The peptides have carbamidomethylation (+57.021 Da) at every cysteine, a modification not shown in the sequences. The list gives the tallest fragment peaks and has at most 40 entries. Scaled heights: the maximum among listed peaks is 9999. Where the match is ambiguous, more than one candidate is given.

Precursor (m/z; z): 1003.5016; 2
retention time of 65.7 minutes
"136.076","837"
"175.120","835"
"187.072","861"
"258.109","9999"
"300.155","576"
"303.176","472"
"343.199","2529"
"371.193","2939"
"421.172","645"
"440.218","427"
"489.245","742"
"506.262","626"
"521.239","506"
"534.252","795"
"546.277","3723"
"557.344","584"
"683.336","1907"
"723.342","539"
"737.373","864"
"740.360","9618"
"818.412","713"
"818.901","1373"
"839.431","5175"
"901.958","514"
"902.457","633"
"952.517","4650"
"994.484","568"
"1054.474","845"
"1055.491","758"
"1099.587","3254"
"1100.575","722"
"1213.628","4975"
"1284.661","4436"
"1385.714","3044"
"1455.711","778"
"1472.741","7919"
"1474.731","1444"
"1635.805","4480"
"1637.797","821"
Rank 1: ADALYSTANFLVGHGWQR
Reliability: firm
Theoretical neutral mass: 2004.9806 Da; Intensity explained: 90%; Bonds covered: 15 of 17; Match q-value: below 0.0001; Organism: Brucella abortus; Precursor neutral mass: 2004.989 Da; Stretches of unproven order: A1-D2, G15-W16
Peak labels: 136.076 Imm-Y, 175.120 y1, 187.072 b2, 258.109 b3, 300.155 int DAL, 303.176 y2, 343.199 a4, 371.193 b4, 506.262 a5, 534.252 b5, 546.277 y4, 683.336 y5, 723.342 y6-17, 740.360 y6, 818.412 y14^2+, 839.431 y7, 901.958 y16-17^2+, 902.457 y16-17^2+ isotope, 952.517 y8, 994.484 parent-18^2+, 1054.474 b10, 1099.587 y9, 1213.628 y10, 1284.661 y11, 1385.714 y12, 1455.711 y13-17, 1472.741 y13, 1635.805 y14

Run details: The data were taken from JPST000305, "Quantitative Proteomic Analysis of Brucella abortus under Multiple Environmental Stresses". The sample derives from Brucella abortus. Sample details: strain: 104-M; material: cells. Protein digestion was performed with trypsin. The instrument used was Q Exactive.